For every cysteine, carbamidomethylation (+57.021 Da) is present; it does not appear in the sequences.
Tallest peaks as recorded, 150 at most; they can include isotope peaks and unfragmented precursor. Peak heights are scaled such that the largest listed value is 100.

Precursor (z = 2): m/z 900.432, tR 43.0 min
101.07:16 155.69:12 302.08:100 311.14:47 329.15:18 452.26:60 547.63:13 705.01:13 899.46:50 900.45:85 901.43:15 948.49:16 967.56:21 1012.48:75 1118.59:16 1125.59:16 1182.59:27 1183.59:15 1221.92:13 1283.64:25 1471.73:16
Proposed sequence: EAQSTTGIGDGIAM(+15.99)PHAK - strong
PTMs: oxidation on M14; Elemental formula: C74H122N22O28S; Theoretical neutral mass: 1798.8520 Da; Share of listed intensity explained: 52%; Bonds covered: 6 of 17; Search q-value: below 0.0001; Order taken from the database: E1-Q3, S4-T5, G9-M14, P15-K18
Peak identities:
y4: 452.26
y10: 1012.48
y11: 1125.59
y12: 1182.59
y13: 1283.64
y15: 1471.73
b3: 329.15
y10-CH4SO: 948.49
y12-CH4SO: 1118.59
b3-H2O: 311.14
immonium Q: 101.07
y12 M+1: 1183.59

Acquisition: Experimental condition: organism: Liquorilactobacillus hordei; strain: TMW 1.1822; material: whole culture cells; treatment: none (single culture); time: 10 hour; medium: water kefir medium. Digestion enzyme: trypsin. MS2 spectra: HCD, acquired on Q Exactive HF.